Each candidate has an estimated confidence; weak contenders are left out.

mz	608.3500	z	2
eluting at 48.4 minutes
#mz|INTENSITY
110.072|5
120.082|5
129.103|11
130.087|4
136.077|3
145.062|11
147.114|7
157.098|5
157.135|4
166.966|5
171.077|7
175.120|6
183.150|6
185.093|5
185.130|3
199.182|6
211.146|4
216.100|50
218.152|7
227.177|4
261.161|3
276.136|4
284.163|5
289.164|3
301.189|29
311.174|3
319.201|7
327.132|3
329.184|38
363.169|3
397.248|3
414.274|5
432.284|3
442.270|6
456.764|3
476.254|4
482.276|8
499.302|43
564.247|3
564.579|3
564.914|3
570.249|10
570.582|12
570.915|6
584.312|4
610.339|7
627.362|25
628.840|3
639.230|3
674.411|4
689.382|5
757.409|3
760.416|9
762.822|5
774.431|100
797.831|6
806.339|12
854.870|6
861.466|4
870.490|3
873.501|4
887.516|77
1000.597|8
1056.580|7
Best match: SGAIIFQPINR
Estimated confidence: 99%
Protein's organism: Homo sapiens
Neutral mass: 1214.685 Da
Fragment annotation: 774.431: y6 | 887.516: y7 | 216.100: b3 | 499.302: y4 | 329.184: b4 | 301.189: a4 | 627.362: y5 | 145.062: b2 | 482.276: y4-NH3 | 1000.597: y8 | 610.339: y5-NH3 | 199.182: int(II-CO) | 183.150: int(PI-CO) | 442.270: b5 | 175.120: y1 | 414.274: a5 | 120.082: Imm-F | 276.136: int(FQ) | 227.177: int(II) | 211.146: int(PI) | 157.135: int(AI-CO) | 311.174: b4-H2O | 757.409: y6-NH3 | 289.164: y2 | 185.130: int(AI) | 261.161: int(IF) | 870.490: y7-NH3

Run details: This one is from Homo sapiens. These are HCD spectra.